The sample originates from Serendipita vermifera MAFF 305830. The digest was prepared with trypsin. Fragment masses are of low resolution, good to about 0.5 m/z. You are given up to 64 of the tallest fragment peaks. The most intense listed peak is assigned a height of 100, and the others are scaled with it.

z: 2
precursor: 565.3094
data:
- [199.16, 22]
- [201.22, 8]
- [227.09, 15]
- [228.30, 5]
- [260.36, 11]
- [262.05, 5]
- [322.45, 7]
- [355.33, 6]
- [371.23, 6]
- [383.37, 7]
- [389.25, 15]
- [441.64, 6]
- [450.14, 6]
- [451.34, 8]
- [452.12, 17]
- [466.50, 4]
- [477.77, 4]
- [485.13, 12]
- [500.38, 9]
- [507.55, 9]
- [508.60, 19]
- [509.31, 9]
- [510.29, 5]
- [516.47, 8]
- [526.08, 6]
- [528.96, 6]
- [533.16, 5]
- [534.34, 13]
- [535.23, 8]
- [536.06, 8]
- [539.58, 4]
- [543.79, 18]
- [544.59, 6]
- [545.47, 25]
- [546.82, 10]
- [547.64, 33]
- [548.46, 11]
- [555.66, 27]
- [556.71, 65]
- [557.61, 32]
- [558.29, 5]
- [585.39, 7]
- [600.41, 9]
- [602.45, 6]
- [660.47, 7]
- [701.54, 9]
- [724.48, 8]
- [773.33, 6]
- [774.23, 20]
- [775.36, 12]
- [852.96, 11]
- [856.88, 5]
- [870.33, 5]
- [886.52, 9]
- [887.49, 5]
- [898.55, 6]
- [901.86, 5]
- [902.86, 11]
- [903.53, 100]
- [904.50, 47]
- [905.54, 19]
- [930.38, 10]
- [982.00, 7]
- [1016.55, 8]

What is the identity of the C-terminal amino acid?
Lysine, i.e. K.

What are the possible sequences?
ILENDGVELK
Chance of being right: 99%
Runners-up: none close

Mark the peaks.
260.36 (y2); 389.25 (y3); 545.47 (y5); 660.47 (y6); 774.23 (y7); 903.53 (y8); 1016.55 (y9); 227.09 (b2); 585.39 (b5); 870.33 (b8); 371.23 (y3-H2O); 886.52 (y8-NH3); 724.48 (b7-NH3); 199.16 (a2); 452.12 (b4-H2O or y8(2+)); 556.71 (precursor-H2O(2+)); 775.36 (y7+i); 887.49 (y8-NH3+i); 904.50 (y8+i)

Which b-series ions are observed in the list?
b2, b5 and b8.

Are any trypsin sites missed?
It has none.

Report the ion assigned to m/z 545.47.
m/z 545.47 is assigned as y5, that is, the last 5 residues (GVELK), charge 1+.